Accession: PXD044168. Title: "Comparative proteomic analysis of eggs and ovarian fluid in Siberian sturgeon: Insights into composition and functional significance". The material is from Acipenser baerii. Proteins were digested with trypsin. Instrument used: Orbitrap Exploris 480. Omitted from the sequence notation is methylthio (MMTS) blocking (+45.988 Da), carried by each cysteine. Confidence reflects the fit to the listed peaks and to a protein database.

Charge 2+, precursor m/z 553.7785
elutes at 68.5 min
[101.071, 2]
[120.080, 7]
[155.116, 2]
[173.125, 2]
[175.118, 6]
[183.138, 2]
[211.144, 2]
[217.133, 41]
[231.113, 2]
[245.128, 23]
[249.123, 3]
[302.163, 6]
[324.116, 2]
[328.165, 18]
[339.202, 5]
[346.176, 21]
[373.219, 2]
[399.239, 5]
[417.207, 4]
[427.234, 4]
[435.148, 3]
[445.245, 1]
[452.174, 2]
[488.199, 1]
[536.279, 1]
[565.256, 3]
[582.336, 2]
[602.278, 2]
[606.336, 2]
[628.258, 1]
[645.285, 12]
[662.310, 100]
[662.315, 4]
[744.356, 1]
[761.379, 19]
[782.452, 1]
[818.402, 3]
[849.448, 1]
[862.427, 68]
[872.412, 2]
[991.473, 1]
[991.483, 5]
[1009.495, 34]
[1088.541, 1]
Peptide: PFTVPLQCR [high]
Modified residues: only the fixed ones | Formula: C49H79N13O12S2 | Precursor mass error: +1.1 ppm | Share of listed intensity explained: 89% | Cleavages seen: 8 of 8 | Observed mass: 1105.542 Da
Explained peaks: 101.071 = imm Q | 120.080 = imm F | 175.118 = y(1) | 211.144 = internal PL | 217.133 = a(2) | 231.113 = internal FT-H2O | 245.128 = b(2) | 249.123 = internal FT | 324.116 = y(2) | 328.165 = b(3)-H2O | 339.202 = internal PLQ | 346.176 = b(3) | 427.234 = b(4)-H2O | 435.148 = y(3)-NH3 | 445.245 = b(4) | 452.174 = y(3) | 488.199 = internal PLQC | 565.256 = y(4) | 645.285 = y(5)-NH3 | 662.310 = y(5) | 744.356 = y(6)-NH3 | 761.379 = y(6) | 862.427 = y(7) | 991.483 = y(8)-H2O | 1009.495 = y(8)